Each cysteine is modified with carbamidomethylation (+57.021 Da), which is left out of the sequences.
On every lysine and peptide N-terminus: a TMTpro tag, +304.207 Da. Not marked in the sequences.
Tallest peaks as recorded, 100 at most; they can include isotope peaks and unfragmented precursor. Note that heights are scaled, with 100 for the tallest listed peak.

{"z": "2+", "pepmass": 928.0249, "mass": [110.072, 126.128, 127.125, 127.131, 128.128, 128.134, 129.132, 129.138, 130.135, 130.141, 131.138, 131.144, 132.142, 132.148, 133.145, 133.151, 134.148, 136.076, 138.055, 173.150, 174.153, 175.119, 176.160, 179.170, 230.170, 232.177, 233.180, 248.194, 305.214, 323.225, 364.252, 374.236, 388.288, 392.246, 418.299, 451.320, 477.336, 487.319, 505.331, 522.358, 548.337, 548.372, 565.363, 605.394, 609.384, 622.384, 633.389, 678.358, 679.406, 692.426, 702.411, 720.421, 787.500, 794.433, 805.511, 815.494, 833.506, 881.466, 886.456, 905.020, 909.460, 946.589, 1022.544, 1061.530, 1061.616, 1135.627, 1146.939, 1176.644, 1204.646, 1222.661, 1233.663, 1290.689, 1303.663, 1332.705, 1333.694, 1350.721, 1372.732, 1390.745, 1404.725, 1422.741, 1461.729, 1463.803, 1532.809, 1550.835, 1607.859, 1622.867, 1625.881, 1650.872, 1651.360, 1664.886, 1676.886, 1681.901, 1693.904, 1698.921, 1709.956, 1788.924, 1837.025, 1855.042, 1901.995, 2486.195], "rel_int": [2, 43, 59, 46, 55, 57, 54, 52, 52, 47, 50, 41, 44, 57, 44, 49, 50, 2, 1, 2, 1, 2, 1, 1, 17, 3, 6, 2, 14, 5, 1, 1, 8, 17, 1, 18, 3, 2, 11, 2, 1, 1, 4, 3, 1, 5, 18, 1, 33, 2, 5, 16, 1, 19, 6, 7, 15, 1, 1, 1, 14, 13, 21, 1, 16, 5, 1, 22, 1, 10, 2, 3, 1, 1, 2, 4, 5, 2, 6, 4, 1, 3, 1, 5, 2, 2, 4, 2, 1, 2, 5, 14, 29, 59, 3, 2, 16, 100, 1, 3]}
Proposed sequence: SLQSILDDGGNK
How sure: confident
Next best: -
Mods: only the fixed ones; Chemical formula: C67[13C]14H137N17[15N]4O27; Calculated mass: 1854.0344 Da; Bonds covered: 11 of 11; Protein: Inactive serine/threonine-protein kinase VRK3 isoform X1 (VRK3, A0A9F2R6F6); Protein positions: 226-237; Species: Python bivittatus; Measured neutral mass: 1854.035 Da; Stretches of unproven order: none
Peak annotations: 126.128 = tag reporter, 127.125 = tag reporter, 127.131 = tag reporter, 128.128 = tag reporter, 128.134 = tag reporter, 129.132 = tag reporter, 129.138 = tag reporter, 130.135 = tag reporter, 130.141 = tag reporter, 131.138 = tag reporter, 131.144 = tag reporter, 132.142 = tag reporter, 132.148 = tag reporter, 133.145 = tag reporter, 133.151 = tag reporter, 134.148 = tag reporter, 305.214 = tag ion, 364.252 = a1, 392.246 = b1, 451.320 = y1, 477.336 = a2, 487.319 = b2-H2O, 505.331 = b2, 548.337 = y2-NH3, 565.363 = y2, 605.394 = a3, 622.384 = y3, 633.389 = b3, 679.406 = y4, 692.426 = a4, 702.411 = b4-H2O, 720.421 = b4, 794.433 = y5, 805.511 = a5, 815.494 = b5-H2O, 833.506 = b5, 909.460 = y6, 946.589 = b6, 1022.544 = y7, 1061.616 = b7, 1135.627 = y8, 1176.644 = b8, 1204.646 = y9-H2O, 1222.661 = y9, 1233.663 = b9, 1290.689 = b10, 1332.705 = y10-H2O, 1333.694 = y10-NH3, 1350.721 = y10, 1404.725 = b11, 1463.803 = y11, 1855.042 = p

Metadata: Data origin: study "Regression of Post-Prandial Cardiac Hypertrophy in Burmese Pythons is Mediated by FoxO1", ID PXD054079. Origin (species): Python bivittatus. The study asks how post-prandial cardiac hypertrophy in Burmese pythons regresses during fasting after a meal. Python ventricular tissue from several feeding timepoints (2 pythons per timepoint, 2 preparations per ventricle) was profiled by TMT-based proteomics alongside transcriptomics, and FoxO1 function was tested in cultured cardiomyocytes treated with post-fed python plasma. Experimental condition: material: heart ventricle tissue; mixed: pooled feeding timepoints (TMT multiplex). The digest was prepared with trypsin. Instrument = Q Exactive HF-X. Charge deconvolution was applied to those fragments whose charge was readable.